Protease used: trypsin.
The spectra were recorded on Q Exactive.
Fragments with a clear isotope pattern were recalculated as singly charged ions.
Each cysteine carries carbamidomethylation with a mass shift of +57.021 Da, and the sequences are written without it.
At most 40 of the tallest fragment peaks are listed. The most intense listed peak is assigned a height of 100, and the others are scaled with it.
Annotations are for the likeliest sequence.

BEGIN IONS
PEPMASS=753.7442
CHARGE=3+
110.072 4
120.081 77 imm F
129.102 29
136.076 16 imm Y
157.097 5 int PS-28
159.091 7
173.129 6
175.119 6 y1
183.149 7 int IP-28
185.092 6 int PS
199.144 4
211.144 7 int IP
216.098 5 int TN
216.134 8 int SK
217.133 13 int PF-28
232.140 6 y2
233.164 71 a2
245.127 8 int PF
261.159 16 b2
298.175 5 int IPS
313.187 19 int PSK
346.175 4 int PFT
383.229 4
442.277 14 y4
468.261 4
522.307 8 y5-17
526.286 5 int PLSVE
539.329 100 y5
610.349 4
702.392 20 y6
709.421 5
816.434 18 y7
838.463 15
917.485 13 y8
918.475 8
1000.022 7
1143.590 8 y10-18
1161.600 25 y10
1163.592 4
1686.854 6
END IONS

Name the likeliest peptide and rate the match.
FIPSKPLSVEPFTNYPPLGR, probability 99%

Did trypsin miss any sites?
It has none.

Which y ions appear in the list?
y1, y2, y4, y5, y6, y7, y8 and y10.